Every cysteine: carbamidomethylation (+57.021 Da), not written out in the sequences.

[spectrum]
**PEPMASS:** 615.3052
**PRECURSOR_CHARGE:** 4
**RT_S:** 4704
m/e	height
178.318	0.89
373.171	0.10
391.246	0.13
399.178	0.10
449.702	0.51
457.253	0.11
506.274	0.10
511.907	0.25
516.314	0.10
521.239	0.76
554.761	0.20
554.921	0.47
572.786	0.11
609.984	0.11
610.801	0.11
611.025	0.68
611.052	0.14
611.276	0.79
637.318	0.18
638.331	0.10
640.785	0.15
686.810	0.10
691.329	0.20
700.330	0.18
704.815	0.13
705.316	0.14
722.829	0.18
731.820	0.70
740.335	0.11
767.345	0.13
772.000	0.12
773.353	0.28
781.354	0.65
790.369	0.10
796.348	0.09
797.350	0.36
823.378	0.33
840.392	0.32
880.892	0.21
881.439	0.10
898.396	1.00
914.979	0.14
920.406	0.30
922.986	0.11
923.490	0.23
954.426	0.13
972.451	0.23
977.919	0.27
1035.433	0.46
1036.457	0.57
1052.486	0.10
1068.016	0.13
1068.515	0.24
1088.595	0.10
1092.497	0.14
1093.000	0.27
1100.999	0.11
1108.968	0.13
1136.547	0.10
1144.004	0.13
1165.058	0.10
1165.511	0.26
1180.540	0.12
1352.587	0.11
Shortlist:
1. LKEAGAEITTGEDWIELNM(ox)HGK 0.90
Modified residues: oxidation on M19; Chemical formula: C106H168N28O37S; Calculated mass: 2457.1846 Da; Intensity explained: 12%; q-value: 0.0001; Neutral mass: 2457.192 Da; Residues the ladder does not order: L1-K2, E3-G5, A6-T9, E12-M19
What each peak is: b_9++ 457.25, c_5+ 516.31, precursor-H2O++++ 610.80, precursor-NH3++++ 611.05, y_12++ 722.83, y_13++ 773.35, z_17++ 972.45, c_19++ 1068.02, c_19++ 13C 1068.52, c_11+ 1088.60, z_20++ 1101.00, c_20++ 1136.55, c_21++ 1165.06
Further peaks fit a co-eluting peptide: GSDLYFDRHDGQAVTCDDFIK [z=4] - b_4+ 373.17, y_5+ 637.32, y_6+ 797.35, y_7+ 898.40, b_8+ 954.43

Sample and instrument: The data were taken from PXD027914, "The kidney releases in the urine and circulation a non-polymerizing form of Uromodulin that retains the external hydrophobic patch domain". Sample conditions: organism: Homo sapiens; method: Orbitrap Fusion Lumos, trypsin digest, EThcD. Peptides were generated by digestion with trypsin. Note that fragmentation was by EThcD.